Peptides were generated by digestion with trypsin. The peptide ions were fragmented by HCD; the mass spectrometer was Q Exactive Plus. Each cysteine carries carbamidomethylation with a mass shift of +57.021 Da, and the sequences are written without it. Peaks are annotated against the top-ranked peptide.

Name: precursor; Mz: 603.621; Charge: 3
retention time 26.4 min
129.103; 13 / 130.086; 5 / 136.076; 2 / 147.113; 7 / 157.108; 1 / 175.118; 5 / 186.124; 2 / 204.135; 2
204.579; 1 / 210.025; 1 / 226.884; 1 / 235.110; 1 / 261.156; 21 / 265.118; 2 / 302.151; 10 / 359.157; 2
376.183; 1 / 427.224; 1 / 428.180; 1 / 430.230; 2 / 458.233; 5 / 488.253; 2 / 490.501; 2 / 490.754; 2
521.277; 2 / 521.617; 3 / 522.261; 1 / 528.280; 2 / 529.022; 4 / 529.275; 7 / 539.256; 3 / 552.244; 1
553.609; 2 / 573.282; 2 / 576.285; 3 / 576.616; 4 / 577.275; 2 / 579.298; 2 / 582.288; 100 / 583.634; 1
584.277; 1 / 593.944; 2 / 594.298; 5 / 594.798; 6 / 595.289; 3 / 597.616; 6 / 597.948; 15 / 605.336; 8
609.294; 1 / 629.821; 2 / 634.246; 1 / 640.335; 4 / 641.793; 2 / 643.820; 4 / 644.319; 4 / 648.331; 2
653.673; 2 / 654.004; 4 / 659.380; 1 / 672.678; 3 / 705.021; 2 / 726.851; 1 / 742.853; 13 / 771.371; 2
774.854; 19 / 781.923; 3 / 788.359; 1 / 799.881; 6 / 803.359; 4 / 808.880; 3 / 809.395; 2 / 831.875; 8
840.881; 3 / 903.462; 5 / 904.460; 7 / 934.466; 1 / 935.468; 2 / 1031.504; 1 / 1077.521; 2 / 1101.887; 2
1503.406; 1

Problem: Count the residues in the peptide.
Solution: 16 residues long.

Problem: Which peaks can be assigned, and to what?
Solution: 147.113 y(1); 204.135 y(2); 261.156 y(3); 376.183 y(4); 528.280 b(4); 458.233 b(8)^2; 579.298 b(10)^2; 643.820 b(11)^2; 774.854 b(13)^2; 803.359 b(14)^2; 831.875 b(15)^2; 129.103 y(1)-18; 130.086 y(1)-17; 186.124 y(2)-18; 359.157 y(4)-17; 634.246 y(6)-18; 582.288 parent-64^3; 597.616 parent-18^3; 597.948 parent-17^3; 644.319 b(11)^2 iso1

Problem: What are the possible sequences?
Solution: RLEESSGRLEEM[Oxidation]DGGK
Assignment confidence: very strong
Other candidates: n/a

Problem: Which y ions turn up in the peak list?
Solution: y1, y2, y3 and y4.

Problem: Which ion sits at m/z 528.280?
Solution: m/z 528.280 is due to b(4), that is, the first 4 residues (RLEE), charge 1+.

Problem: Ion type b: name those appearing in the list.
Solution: b4, b8, b10, b11, b13, b14 and b15.